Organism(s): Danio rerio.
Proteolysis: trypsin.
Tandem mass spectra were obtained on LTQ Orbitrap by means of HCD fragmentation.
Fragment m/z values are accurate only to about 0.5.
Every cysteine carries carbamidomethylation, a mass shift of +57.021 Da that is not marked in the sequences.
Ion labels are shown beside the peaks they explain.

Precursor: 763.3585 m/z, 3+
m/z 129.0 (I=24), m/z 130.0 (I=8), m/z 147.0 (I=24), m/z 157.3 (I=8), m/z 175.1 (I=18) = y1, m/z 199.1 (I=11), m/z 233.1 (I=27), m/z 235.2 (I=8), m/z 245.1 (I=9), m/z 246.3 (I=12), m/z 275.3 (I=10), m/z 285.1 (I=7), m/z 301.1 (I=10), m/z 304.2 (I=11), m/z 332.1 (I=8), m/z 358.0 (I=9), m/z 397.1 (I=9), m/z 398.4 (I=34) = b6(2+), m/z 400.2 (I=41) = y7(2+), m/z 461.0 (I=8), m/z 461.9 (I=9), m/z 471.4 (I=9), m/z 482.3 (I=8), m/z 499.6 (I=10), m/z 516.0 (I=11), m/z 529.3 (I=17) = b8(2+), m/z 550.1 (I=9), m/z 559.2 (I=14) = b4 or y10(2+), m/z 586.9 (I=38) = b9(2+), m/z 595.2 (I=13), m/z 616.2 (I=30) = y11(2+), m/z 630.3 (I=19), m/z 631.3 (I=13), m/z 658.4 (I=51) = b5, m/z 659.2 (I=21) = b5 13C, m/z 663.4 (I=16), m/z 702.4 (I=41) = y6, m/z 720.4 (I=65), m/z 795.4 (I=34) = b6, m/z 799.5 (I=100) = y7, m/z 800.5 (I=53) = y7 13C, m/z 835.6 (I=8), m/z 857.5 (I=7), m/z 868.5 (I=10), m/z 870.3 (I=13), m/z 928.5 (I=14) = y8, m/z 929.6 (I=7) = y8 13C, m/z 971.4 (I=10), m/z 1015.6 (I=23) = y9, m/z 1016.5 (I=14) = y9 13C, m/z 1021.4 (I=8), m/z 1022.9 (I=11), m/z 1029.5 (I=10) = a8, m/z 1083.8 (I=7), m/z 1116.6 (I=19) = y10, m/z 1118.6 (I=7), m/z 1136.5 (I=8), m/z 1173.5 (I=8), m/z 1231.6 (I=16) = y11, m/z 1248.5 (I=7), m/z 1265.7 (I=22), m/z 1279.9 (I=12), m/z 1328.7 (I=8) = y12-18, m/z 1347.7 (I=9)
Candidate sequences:
- (+26)-NRDFVHFDDTSEPPTETVR (0.50)
Neutral mass: 2287.054 Da